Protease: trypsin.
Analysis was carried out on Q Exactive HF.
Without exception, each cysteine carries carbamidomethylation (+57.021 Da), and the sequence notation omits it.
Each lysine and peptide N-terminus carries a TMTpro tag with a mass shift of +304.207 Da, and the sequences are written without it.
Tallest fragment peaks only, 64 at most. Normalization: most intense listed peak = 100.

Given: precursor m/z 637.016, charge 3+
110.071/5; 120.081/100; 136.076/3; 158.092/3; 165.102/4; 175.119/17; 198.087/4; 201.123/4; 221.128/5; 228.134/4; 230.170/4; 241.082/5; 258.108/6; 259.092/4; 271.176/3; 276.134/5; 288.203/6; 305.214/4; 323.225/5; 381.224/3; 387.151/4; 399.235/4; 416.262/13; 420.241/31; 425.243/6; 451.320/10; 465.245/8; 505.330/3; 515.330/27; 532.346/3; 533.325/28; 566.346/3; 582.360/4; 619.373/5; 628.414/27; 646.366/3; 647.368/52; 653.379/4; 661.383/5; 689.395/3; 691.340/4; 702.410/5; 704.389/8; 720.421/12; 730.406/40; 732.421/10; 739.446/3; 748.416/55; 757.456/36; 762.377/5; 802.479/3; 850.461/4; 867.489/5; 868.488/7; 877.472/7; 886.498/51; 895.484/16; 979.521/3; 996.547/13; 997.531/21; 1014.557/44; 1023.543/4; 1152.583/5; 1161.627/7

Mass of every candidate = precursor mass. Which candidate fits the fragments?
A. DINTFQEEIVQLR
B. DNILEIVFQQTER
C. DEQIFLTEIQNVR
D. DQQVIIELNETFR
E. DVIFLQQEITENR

A, that is, DINTFQEEIVQLR.

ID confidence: confident
Fragment assignments:
- 120.081: imm. F
- 158.092: y1-NH3
- 175.119: y1
- 228.134: int(IN)
- 241.082: int(EE-H2O)
- 258.108: int(QE)
- 259.092: int(EE)
- 271.176: y2-NH3
- 276.134: int(FQ)
- 288.203: y2
- 305.214: cleaved tag
- 387.151: int(QEE)
- 399.235: y3-NH3
- 416.262: y3
- 420.241: b1
- 505.330: a2
- 515.330: y4
- 533.325: b2
- 619.373: a3
- 628.414: y5
- 647.368: b3
- 720.421: a4
- 730.406: b4-H2O
- 739.446: y6-H2O
- 748.416: b4
- 757.456: y6
- 867.489: a5
- 868.488: y7-H2O
- 877.472: b5-H2O
- 886.498: y7
- 895.484: b5
- 996.547: y8-H2O
- 997.531: y8-NH3
- 1014.557: y8
- 1023.543: b6
- 1152.583: b7
- 1161.627: y9